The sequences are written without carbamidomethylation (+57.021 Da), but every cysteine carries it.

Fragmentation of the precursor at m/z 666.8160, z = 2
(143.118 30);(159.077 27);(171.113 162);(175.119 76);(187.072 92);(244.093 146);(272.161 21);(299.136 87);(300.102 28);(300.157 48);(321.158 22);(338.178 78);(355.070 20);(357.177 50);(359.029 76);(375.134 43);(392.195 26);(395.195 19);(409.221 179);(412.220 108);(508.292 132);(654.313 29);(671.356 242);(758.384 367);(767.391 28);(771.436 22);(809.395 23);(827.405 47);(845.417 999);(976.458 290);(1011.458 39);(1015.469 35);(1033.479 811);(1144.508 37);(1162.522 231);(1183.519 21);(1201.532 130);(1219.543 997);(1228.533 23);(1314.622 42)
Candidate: IGEGMSSYVAYR
Certainty: 0.99
Modified residues: none
Formula: C58H89N15O19S
Monoisotopic mass: 1331.6180 Da
Intensity explained: 89%
Bond coverage: 10 of 11
Stretches of unproven order: A10-Y11
Labelled peaks:
175.119  y1
409.221  y3
508.292  y4
671.356  y5
758.384  y6
845.417  y7
976.458  y8
1033.479  y9
1162.522  y10
1219.543  y11
171.113  b2
300.157  b3
357.177  b4
321.158  y2-NH3
392.195  y3-NH3
827.405  y7-H2O
1015.469  y9-H2O
1144.508  y10-H2O
1201.532  y11-H2O
143.118  a2
272.161  a3
159.077  int GE-CO
187.072  int GE
244.093  int GEG
375.134  int GEGM

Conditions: Species listed for the study: Spodoptera frugiperda and Trichoplusia ni. Sample details: strain: High Five; material: cells; extract: tryptic peptides, high pH reversed-phase prefractionated; method: MaxQuant Andromeda peak list, HCD FTMS. Digestion protease: trypsin. The peak lists were processed by MaxQuant, which moves fragments of known charge to their 1+ m/z.